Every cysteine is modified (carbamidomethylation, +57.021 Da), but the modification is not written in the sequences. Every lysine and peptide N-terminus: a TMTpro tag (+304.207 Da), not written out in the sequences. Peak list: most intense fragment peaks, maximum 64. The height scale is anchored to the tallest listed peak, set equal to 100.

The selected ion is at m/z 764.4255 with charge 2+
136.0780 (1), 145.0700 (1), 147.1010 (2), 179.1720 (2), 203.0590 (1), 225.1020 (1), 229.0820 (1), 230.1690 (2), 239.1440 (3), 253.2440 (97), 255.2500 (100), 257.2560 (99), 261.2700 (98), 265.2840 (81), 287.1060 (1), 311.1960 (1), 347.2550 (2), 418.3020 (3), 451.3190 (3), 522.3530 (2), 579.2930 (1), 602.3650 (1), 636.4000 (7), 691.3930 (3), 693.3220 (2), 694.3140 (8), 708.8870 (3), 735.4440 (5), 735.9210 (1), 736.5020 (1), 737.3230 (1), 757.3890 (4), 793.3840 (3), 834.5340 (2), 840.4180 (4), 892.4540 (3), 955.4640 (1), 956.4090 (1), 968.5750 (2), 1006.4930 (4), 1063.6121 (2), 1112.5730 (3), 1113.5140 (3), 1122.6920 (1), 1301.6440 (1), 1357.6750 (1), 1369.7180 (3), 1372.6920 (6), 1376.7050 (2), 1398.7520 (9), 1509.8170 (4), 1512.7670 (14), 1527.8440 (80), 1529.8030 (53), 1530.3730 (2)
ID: CNDVVNAK [90%]
Modified residues: only the fixed ones
Molecular formula: C52[13C]14H112N14[15N]4O20S
Mass error: -0.5 ppm
Bond coverage: 7 of 7
Stretches of unproven order: none
Fragment matches: 451.32 y1; 522.35 y2; 579.29 b2; 636.40 y3; 694.31 b3; 793.38 b4; 834.53 y5; 892.45 b5; 1006.49 b6; 1063.61 y7; 1527.84 precursor

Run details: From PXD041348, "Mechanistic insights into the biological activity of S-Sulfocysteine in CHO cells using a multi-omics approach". The sample is from Cricetulus griseus. Enzyme used for proteolysis: trypsin. Mass spectrometer: timsTOF Pro.